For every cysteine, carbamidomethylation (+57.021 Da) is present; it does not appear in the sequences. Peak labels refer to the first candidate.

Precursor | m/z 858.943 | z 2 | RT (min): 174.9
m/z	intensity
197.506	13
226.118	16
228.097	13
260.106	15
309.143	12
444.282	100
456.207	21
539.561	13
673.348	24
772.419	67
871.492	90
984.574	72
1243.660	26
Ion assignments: y(4)+ (444.282); y(6)+ +ND (673.348); y(7)+ +V (772.419); y(8)+ +V (871.492); y(9)+ +I (984.574); y(11)+ +CV (1243.660); b(3)-H2O+ (226.118); b(5)-H2O+ (456.207); int(CV) (260.106)
Top hit: VSGTECVIVVNDPTVK, 90%
Elemental formula: C73H125N19O26S
Calculated monoisotopic mass: 1715.8764 Da
Backbone bonds with an ion: 6 of 15
Measured neutral mass: 1715.871 Da
Residues whose order the peaks leave open: V1-E5, C6-V7, N11-D12, P13-K16

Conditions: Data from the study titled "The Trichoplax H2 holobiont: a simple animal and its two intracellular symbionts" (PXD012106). Taxonomy: Trichoplax sp. H2. Protein cleavage by trypsin. Measured on Q Exactive (HCD).